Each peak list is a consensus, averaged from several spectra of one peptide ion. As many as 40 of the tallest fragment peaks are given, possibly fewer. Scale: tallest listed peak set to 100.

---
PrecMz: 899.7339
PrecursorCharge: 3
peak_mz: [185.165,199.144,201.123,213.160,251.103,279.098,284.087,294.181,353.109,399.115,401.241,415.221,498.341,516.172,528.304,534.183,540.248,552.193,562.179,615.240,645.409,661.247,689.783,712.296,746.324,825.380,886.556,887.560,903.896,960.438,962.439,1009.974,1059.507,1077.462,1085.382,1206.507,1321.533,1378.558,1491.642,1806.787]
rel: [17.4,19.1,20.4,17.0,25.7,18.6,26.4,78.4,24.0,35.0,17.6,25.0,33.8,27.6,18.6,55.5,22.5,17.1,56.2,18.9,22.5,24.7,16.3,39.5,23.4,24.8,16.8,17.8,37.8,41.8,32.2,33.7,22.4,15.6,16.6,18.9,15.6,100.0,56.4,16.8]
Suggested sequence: EGDN[Deamidated]YVVLSDILGDEDHLGDMDFK
Probability correct: 99%
PTMs: deamidation on N4
Molecular formula: C116H173N27O45S
Calculated mass: 2696.1800 Da
Explained intensity: 67%
Species: Escherichia coli
Stretches of unproven order: E1-Y5, S9-I11, D14-E15, G19-D20, M21-D22, F23-K24
Fragment annotation:
- 1378.56: y12+
- 294.18: y2+
- 562.18: b5-H2O+
- 960.44: y17++
- 712.30: y6+
- 903.90: y16++
- 399.12: b4-H2O+
- 1009.97: y18++
- 962.44: y8+
- 284.09: b3-H2O+
- 251.10: internal-N[Deamidated]Y-CO
- 415.22: internal-VLSD
- 825.38: y7+
- 746.32: y13++
- 540.25: y4+
- 1059.51: y19++
- 201.12: internal-LS
- 199.14: internal-VV
- 279.10: internal-N[Deamidated]Y
- 185.17: internal-VL-CO
- 213.16: internal-VL
- 1806.79: y16+
- 689.78: y12++
- 1321.53: y11+
- 1077.46: y9+

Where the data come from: Material from Escherichia coli was analysed. Peptide fragmentation: HCD.